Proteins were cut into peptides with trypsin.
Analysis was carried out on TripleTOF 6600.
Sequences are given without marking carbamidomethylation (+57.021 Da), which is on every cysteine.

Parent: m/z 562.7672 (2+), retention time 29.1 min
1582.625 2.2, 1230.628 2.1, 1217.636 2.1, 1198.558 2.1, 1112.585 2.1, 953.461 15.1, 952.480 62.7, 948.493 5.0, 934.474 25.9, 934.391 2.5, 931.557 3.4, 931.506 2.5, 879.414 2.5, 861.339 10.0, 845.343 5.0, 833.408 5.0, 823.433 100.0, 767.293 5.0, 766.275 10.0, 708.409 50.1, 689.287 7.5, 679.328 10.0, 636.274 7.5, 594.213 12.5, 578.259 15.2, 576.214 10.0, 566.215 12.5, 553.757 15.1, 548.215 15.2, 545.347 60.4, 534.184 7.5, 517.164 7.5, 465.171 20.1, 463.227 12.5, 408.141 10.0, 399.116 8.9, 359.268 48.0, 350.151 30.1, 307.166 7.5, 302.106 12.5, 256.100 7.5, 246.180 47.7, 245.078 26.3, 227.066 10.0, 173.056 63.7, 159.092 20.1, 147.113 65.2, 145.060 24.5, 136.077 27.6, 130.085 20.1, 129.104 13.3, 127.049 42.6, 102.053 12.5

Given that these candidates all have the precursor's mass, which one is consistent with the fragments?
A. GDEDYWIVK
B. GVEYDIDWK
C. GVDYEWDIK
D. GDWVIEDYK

A, that is, GDEDYWIVK. Matched b and y ions by option: 9 for A, 1 for B, 1 for C and 3 for D.

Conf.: confident, 99%
Marked peaks: y(1)-H2O at 129.104, y(1)-NH3 at 130.085, imm. Y at 136.077, a(2) at 145.060, y(1) at 147.113, imm. W at 159.092, b(2) at 173.056, internal DE-H2O at 227.066, internal DE at 245.078, y(2) at 246.180, internal YW at 350.151, y(3) at 359.268, b(4)-H2O at 399.116, internal EDY at 408.141, y(4) at 545.347, parent-H2O 2+ at 553.757, internal DYWI at 578.259, y(5) at 708.409, b(6) at 766.275, y(6) at 823.433, b(7)-H2O at 861.339, y(7)-H2O at 934.474, y(7) at 952.480